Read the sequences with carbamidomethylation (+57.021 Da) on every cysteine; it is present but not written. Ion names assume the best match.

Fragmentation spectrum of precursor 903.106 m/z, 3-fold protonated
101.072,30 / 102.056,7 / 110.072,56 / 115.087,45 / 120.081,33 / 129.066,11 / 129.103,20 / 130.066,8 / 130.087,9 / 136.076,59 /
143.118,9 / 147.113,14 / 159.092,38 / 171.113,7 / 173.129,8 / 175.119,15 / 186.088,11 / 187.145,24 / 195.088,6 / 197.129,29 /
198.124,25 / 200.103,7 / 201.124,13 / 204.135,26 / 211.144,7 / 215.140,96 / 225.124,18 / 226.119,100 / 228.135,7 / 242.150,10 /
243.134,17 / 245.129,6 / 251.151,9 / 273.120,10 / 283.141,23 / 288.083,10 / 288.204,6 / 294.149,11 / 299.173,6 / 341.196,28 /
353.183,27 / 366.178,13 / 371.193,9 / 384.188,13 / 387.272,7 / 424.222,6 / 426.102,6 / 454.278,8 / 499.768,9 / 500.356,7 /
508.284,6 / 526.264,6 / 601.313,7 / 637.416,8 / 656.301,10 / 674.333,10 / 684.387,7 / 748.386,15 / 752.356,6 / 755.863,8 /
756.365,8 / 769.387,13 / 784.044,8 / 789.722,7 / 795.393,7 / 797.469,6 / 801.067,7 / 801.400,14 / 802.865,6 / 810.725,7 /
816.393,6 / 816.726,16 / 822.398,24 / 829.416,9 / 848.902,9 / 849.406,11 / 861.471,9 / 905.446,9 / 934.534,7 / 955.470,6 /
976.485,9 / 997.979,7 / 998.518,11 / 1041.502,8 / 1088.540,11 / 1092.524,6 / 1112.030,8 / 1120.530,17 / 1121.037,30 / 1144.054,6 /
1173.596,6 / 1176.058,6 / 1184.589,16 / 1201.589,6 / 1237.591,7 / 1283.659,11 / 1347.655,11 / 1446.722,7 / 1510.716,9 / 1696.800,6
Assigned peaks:
- y1 +K, 147.113
- y2 +G, 204.135
- y3 +H, 341.196
- y4 +L, 454.278
- y5 +M(ox), 601.313
- y6 +F, 748.386
- y7 +L, 861.471
- y8 +H, 998.518
- y8++, 499.768
- y10 +GE, 1184.589
- y11 +Y, 1347.655
- y11++, 674.333
- y12 +Y, 1510.716
- y12++, 755.863
- y13 +W, 1696.800
- y13++, 848.902
- y14++ +L, 905.446
- y16++ +GQ, 997.979
- y17++ +S, 1041.502
- y19++ +GT, 1120.530
- y21+++ +PQ, 822.398
- b2 +EL, 243.134
- y1-H2O, 129.103
- y1-NH3, 130.087
- y6-CH4SO, 684.387
- y6-NH3++, 366.178
- y7-CH4SO, 797.469
- y8-CH4SO, 934.534
- y11-CH4SO, 1283.659
- y12-CH4SO, 1446.722
- y19-CH4SO++, 1088.540
- y19-NH3++, 1112.030
- y20-NH3++, 1176.058
- b2-H2O, 225.124
- b8-H2O, 752.356
- a1, 102.056
- a2, 215.140
- int QG, 186.088
- int HG, 195.088
- int PQ-CO, 198.124
- int LP, 211.144
- int PQ, 226.119
- int QL, 242.150
- int HL, 251.151
- int SGQ, 273.120
- int PQG, 283.141
- int GQL, 299.173
- int PQGT, 384.188
- imm(Q), 101.072
- imm(H), 110.072
- imm(F), 120.081
- imm(Y), 136.076
- imm(W), 159.092
- y12++ isotope, 756.365
- y13++ isotope, 849.406
- y19++ isotope, 1121.037
Candidate: ELPQGTSGQLWYYGEHLFM(ox)LHGK (secure)
Modifications: oxidation on M19
Theoretical neutral mass: 2706.2901 Da
Bond coverage: 17 of 22
Taxon: Homo sapiens
Measured neutral mass: 2706.296 Da
Order not fixed by the main ion series: E1-L2, P3-Q4, G5-T6, G8-Q9, G14-E15
Probably co-isolated: EIQAQNFFSSFTLM(ox)K [z=2] - y2 294.149, b3 371.193, y4 508.284, y7 829.416, y8 976.485, y10 1237.591

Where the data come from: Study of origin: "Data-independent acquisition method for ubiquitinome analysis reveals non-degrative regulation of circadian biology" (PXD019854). Sample organism: Homo sapiens. Conditions of this sample: strain: U2OS; material: cells; treatment: MG132 (proteasome inhibitor); dose: 10 µM; time: 4 h; medium: DMEM with 10% fetal bovine serum; extract: diGly (K-ε-GG) antibody enrichment; fraction: pool P2. Protease used: trypsin. Fragmentation was carried out by HCD, with Q Exactive as the instrument.